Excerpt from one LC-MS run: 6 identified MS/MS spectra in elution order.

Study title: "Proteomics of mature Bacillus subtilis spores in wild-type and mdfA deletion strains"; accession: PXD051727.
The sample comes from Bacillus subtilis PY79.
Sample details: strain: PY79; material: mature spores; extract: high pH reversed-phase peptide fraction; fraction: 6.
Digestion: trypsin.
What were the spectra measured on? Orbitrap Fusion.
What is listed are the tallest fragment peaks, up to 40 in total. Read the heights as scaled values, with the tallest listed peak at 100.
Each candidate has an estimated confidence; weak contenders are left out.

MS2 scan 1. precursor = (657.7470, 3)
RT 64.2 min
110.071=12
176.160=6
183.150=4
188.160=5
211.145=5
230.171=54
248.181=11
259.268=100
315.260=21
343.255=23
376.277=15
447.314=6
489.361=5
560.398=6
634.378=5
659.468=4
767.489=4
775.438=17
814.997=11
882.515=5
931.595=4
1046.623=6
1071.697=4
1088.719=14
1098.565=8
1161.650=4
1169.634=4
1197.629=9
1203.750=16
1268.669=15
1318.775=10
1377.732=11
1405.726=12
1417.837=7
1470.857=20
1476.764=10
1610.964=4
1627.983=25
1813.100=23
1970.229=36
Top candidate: (+229.16)-LPLVDDQNK(+229.16)LK(+229.16) with an M+1 precursor - near certain, 99%
Theoretical neutral mass: 1969.2180 Da | Bond coverage: 7 of 10 | Neutral mass: 1970.219 Da (M+1 peak)
Fragment assignments: 376.277 is y1, 489.361 is y2, 1088.719 is y5, 1203.750 is y6, 1318.775 is y7, 1417.837 is y8, 1627.983 is y10, 343.255 is b1, 767.489 is b5, 882.515 is b6, 1071.697 is y5-NH3, 1610.964 is y10-NH3, 315.260 is a1, 1970.229 is prec, 230.171 is cleaved tag

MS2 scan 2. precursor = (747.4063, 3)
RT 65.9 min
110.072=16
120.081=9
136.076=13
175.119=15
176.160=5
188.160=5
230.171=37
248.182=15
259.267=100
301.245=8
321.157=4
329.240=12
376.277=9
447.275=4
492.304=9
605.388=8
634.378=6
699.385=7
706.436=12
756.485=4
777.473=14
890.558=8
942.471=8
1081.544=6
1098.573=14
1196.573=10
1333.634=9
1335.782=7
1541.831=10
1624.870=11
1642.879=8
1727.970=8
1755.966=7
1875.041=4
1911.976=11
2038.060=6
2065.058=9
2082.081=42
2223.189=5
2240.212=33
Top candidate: (+229.16)-VYLTALHDRNETLFYR - near certain, 99%
Theoretical neutral mass: 2239.1952 Da | Error: +0.8 ppm | Bond coverage: 12 of 15 | Neutral mass: 2239.197 Da
Fragment assignments: 175.119 is y1, 699.385 is y5, 942.471 is y7, 1098.573 is y8, 1911.976 is y15, 329.240 is b1, 492.304 is b2, 605.388 is b3, 706.436 is b4, 777.473 is b5, 890.558 is b6, 1541.831 is b11, 1642.879 is b12, 1755.966 is b13, 321.157 is y2-NH3, 1081.544 is y8-NH3, 1196.573 is y9-NH3, 1333.634 is y10-NH3, 1624.870 is b12-H2O, 301.245 is a1, 1727.970 is a13, 2240.212 is prec, 110.072 is H immonium, 120.081 is F immonium, 136.076 is Y immonium, 230.171 is cleaved tag

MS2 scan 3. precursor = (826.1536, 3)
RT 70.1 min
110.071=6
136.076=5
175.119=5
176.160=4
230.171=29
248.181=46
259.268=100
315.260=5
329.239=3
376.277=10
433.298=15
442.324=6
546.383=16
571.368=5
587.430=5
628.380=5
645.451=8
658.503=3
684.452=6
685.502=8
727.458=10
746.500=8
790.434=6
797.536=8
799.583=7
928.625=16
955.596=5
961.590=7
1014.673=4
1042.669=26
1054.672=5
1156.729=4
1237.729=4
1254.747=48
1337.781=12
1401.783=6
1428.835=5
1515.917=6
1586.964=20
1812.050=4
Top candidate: (+229.16)-K(+229.16)VLENPDM(+15.99)ISQTVLGK(+229.16) with an M+1 precursor - near certain, 99%
Theoretical neutral mass: 2474.4387 Da | Bond coverage: 12 of 15 | Neutral mass: 2475.439 Da (M+1 peak)
Fragment assignments: 376.277 is y1, 433.298 is y2, 546.383 is y3, 645.451 is y4, 746.500 is y5, 961.590 is y7, 587.430 is b1, 799.583 is b3, 928.625 is b4, 1042.669 is b5, 1254.747 is b7, 1401.783 is b8, 1237.729 is b7-NH3, 1337.781 is b8-CH4SO, 658.503 is a2, 1014.673 is a5, 230.171 is cleaved tag

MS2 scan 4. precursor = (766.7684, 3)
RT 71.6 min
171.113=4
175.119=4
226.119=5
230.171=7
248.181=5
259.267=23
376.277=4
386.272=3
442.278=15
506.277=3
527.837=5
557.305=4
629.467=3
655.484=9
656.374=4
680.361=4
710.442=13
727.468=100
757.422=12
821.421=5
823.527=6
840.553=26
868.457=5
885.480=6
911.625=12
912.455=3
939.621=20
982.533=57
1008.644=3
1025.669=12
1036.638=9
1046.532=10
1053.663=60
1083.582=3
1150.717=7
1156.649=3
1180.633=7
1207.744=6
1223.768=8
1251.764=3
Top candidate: (+229.16)-RLIDIVNPTPQTVDALM(+15.99)R with an M+1 precursor - near certain, 99%
Theoretical neutral mass: 2296.2776 Da | Bond coverage: 10 of 17 | Neutral mass: 2297.283 Da (M+1 peak)
Fragment assignments: 175.119 is y1, 506.277 is y4, 821.421 is y7, 1046.532 is y9, 386.272 is b1, 727.468 is b4, 840.553 is b5, 939.621 is b6, 1053.663 is b7, 1150.717 is b8, 1251.764 is b9, 442.278 is y4-CH4SO, 557.305 is y5-CH4SO, 656.374 is y6-CH4SO, 757.422 is y7-CH4SO, 885.480 is y8-CH4SO, 982.533 is y9-CH4SO, 1083.582 is y10-CH4SO, 1180.633 is y11-CH4SO, 710.442 is b4-NH3, 823.527 is b5-NH3, 1036.638 is b7-NH3, 911.625 is a6, 1025.669 is a7, 1223.768 is a9, 226.119 is internal PQ, 230.171 is cleaved tag

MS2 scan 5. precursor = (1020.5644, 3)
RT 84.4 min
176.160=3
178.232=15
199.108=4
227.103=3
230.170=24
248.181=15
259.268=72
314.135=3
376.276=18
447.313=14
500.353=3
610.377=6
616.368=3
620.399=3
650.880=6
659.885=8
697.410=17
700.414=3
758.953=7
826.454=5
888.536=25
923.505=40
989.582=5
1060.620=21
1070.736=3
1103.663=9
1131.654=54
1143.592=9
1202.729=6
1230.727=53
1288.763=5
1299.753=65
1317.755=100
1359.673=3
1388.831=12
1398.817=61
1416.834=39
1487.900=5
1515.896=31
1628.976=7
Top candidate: (+229.16)-WK(+229.16)DTAAVSVVLASEGYPESYAK(+229.16) with an M+1 precursor - near certain, 99%
Theoretical neutral mass: 3057.6631 Da | Bond coverage: 17 of 21 | Neutral mass: 3058.671 Da (M+1 peak)
Fragment assignments: 376.276 is y1, 447.313 is y2, 610.377 is y3, 697.410 is y4, 826.454 is y5, 923.505 is y6, 1143.592 is y8, 1359.673 is y10, 888.536 is b3, 989.582 is b4, 1060.620 is b5, 1131.654 is b6, 1230.727 is b7, 1317.755 is b8, 1416.834 is b9, 1515.896 is b10, 1628.976 is b11, 1299.753 is b8-H2O, 1398.817 is b9-H2O, 1103.663 is a6, 1202.729 is a7, 1388.831 is a9, 1487.900 is a10, 199.108 is internal PE-CO, 227.103 is internal PE, 314.135 is internal PES, 230.170 is cleaved tag

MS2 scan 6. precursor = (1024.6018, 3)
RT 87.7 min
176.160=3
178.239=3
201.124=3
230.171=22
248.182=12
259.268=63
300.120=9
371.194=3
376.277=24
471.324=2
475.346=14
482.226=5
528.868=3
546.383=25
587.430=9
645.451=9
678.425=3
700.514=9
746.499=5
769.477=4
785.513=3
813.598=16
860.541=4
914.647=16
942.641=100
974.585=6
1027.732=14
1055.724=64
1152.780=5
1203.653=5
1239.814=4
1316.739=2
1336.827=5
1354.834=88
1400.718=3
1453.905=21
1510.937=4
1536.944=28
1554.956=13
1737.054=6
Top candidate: (+229.16)-K(+229.16)LLEIPSDVTVTLNDNNTVAVK(+229.16) with an M+1 precursor - near certain, 99%
Theoretical neutral mass: 3069.7894 Da | Bond coverage: 19 of 21 | Neutral mass: 3070.784 Da (M+1 peak)
Fragment assignments: 376.277 is y1, 475.346 is y2, 546.383 is y3, 645.451 is y4, 746.499 is y5, 860.541 is y6, 974.585 is y7, 1203.653 is y9, 1316.739 is y10, 587.430 is b1, 700.514 is b2, 813.598 is b3, 942.641 is b4, 1055.724 is b5, 1152.780 is b6, 1239.814 is b7, 1354.834 is b8, 1453.905 is b9, 1554.956 is b10, 1336.827 is b8-H2O, 1536.944 is b10-H2O, 1737.054 is b12-H2O, 914.647 is a4, 1027.732 is a5, 201.124 is internal VT, 300.120 is internal PSD, 230.171 is cleaved tag